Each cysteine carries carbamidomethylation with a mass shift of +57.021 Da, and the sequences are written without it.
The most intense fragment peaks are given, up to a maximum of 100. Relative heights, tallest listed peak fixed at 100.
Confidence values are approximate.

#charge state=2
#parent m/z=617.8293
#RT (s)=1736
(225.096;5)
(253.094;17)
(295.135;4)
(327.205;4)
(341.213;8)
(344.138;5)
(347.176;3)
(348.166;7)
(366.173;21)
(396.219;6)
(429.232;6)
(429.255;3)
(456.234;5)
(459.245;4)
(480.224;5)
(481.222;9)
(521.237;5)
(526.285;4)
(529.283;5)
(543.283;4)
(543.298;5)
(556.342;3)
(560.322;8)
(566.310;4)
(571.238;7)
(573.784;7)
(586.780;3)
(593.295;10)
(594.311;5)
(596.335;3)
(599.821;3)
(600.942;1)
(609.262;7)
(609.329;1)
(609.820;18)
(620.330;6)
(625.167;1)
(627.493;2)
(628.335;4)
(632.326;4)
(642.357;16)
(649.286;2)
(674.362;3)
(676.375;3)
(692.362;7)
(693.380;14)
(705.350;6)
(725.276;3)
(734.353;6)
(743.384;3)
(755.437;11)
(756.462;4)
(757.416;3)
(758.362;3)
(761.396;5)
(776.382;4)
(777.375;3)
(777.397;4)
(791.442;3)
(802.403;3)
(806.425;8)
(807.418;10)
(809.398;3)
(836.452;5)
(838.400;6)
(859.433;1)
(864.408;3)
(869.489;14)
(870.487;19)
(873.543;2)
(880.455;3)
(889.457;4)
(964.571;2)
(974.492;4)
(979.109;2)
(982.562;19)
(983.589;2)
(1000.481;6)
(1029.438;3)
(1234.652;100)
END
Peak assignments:
* 225.10 = a2
* 253.09 = b2
* 348.17 = b3-H2O
* 366.17 = b3
* 480.22 = b4
* 543.28 = y5
* 560.32 = y10^2+
* 593.30 = b5
* 609.33 = precursor-NH3^2+
* 642.36 = y6
* 674.36 = b6-H2O
* 692.36 = b6
* 755.44 = y7
* 806.43 = b7
* 869.49 = y8
* 974.49 = b9
* 982.56 = y9
* 1234.65 = precursor
Leading candidate: DHINLVNPANK (99%)
Mods: none; Elemental formula: C53H87N17O17; Theoretical neutral mass: 1233.6466 Da; Share of listed intensity explained: 47%; Bond coverage: 8 of 10; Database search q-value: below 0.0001; Residues the ladder does not order: P8-A9, N10-K11

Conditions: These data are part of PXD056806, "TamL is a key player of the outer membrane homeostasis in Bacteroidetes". Sampled organism(s): Flavobacterium johnsoniae. Experimental condition: medium: CYE medium. Protease used: trypsin. Instrument used: timsTOF Pro.